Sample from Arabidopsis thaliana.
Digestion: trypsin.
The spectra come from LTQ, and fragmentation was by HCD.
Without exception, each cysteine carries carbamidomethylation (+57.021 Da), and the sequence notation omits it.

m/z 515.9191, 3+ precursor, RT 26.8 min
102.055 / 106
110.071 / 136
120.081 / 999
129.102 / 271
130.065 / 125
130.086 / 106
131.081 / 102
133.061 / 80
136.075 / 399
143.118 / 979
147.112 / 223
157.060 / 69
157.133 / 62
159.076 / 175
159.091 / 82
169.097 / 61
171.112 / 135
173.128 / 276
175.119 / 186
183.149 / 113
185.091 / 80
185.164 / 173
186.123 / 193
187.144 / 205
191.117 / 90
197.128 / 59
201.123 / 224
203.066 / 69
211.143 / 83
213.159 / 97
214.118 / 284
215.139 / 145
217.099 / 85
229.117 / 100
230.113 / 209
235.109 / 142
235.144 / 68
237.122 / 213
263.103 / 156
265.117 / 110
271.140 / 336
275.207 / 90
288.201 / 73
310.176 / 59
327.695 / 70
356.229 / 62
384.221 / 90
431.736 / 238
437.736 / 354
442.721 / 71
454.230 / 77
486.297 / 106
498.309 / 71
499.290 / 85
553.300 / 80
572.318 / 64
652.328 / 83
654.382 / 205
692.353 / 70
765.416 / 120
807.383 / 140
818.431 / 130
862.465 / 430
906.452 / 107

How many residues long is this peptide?
It has 13 residues.

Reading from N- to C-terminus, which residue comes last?
That is lysine (K).

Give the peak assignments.
y1 +K (147.112); y2 +K (275.207); y6 (692.353); y7 +D (807.383); y8 +V (906.452); b2 +FD (263.103); y1-H2O (129.102); y1-NH3 (130.086); a2 (235.109); immonium F (120.081); immonium Y (136.075)

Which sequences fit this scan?
FDITYVDTNSDKK
Chance of being right: 99%

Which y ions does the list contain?
y1, y2, y6, y7 and y8.

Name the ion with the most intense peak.
You are looking at immonium F at m/z 120.081, which corresponds to the immonium ion of phenylalanine.

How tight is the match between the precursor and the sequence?
Referenced to the computed m/z of 515.9192, the error is -0.2 ppm.